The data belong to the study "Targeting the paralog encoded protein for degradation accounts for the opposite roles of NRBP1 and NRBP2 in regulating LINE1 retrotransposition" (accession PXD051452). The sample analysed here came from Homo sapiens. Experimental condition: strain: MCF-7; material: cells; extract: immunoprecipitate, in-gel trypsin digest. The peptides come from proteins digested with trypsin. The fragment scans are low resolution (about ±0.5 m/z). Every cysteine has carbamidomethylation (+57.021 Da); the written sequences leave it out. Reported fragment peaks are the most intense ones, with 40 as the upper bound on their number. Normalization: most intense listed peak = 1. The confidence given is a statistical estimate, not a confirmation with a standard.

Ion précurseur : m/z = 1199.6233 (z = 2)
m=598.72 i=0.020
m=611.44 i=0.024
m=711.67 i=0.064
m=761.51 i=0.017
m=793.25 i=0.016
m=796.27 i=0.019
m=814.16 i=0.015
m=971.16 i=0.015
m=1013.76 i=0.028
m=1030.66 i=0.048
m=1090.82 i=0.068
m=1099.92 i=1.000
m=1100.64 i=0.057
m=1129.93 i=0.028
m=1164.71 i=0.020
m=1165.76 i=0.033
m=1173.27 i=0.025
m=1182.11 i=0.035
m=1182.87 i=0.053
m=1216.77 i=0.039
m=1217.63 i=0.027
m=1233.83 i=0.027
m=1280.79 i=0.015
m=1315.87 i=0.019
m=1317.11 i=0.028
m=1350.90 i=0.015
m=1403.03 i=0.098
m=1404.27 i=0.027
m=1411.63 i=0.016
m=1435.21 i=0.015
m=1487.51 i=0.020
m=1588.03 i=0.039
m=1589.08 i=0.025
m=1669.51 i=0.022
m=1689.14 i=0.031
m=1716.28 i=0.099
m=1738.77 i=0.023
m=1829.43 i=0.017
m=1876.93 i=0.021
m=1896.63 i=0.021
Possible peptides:
1. VTPGSGALQGQSVSVW[Trp->Kynurenin]ELLFYR | probable, 85%
PTMs: oxidation to kynurenine on W16; Formula: C109H168N28O33; Source protein: Epiplakin (EPPK1, P58107); Organism: Homo sapiens; Precursor neutral mass: 2397.232 Da; Order not fixed by the main ion series: V1-T2, P3-L8, G10-Q11, W16-E17, L18-R22
Peak annotations:
m=598.72 i=0.020 <none>
m=611.44 i=0.024 <none>
m=711.67 i=0.064 <y5>
m=761.51 i=0.017 <none>
m=793.25 i=0.016 <none>
m=796.27 i=0.019 <none>
m=814.16 i=0.015 <none>
m=971.16 i=0.015 <none>
m=1013.76 i=0.028 <none>
m=1030.66 i=0.048 <y7>
m=1090.82 i=0.068 <y20-H2O++>
m=1099.92 i=1.000 <y20++>
m=1100.64 i=0.057 <none>
m=1129.93 i=0.028 <y8>
m=1164.71 i=0.020 <b13-H2O>
m=1165.76 i=0.033 <b13-NH3>
m=1173.27 i=0.025 <none>
m=1182.11 i=0.035 <none>
m=1182.87 i=0.053 <b13>
m=1216.77 i=0.039 <y9>
m=1217.63 i=0.027 <y9 isotope>
m=1233.83 i=0.027 <none>
m=1280.79 i=0.015 <none>
m=1315.87 i=0.019 <y10>
m=1317.11 i=0.028 <none>
m=1350.90 i=0.015 <b15-H2O>
m=1403.03 i=0.098 <y11>
m=1404.27 i=0.027 <none>
m=1411.63 i=0.016 <none>
m=1435.21 i=0.015 <none>
m=1487.51 i=0.020 <none>
m=1588.03 i=0.039 <y13>
m=1589.08 i=0.025 <y13 isotope>
m=1669.51 i=0.022 <none>
m=1689.14 i=0.031 <none>
m=1716.28 i=0.099 <y14>
m=1738.77 i=0.023 <none>
m=1829.43 i=0.017 <none>
m=1876.93 i=0.021 <none>
m=1896.63 i=0.021 <none>